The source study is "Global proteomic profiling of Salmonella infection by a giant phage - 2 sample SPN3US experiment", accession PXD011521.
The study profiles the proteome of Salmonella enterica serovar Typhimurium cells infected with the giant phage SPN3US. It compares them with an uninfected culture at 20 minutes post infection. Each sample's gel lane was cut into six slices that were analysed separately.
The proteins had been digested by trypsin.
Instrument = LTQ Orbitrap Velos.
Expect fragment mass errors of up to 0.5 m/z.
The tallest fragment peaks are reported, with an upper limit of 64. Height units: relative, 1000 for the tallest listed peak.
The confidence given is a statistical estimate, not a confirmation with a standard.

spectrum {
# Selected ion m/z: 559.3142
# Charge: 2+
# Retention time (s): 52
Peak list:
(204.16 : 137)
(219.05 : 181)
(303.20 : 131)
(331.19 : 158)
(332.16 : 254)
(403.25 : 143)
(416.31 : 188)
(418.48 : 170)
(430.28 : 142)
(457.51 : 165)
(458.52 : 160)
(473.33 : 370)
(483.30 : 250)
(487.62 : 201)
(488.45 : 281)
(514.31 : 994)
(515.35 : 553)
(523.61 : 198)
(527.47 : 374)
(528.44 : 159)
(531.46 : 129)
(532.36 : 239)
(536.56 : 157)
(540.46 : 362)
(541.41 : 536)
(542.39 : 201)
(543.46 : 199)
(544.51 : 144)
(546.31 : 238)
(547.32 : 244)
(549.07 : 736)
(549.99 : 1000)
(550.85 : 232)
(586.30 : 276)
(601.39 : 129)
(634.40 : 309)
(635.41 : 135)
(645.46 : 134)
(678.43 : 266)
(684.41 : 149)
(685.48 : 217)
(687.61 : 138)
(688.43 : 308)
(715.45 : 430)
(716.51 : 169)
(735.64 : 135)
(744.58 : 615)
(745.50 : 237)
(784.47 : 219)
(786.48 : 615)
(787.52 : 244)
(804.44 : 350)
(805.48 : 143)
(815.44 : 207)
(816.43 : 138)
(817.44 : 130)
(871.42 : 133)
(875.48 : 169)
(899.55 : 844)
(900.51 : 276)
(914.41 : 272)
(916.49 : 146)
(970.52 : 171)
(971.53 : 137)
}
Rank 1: AM[+15.9949]LAEIGLVGK - tentative; else AM[+15.9949]LAELGLVGK - tentative
Leucine and isoleucine cannot be told apart here.
Peaks accounted for (best match):
549.99: prec-H2O^2+
899.55: y9
786.48: y8
715.45: y7
473.33: y5
586.30: y6
900.51: y9 iso1
914.41: b9
332.16: b3
787.52: y8 iso1
532.36: b5
815.44: b8
416.31: y4
219.05: b2
716.51: y7 iso1
684.41: b7-H2O
403.25: b4
816.43: b8 iso1
204.16: y2
645.46: b6
303.20: y3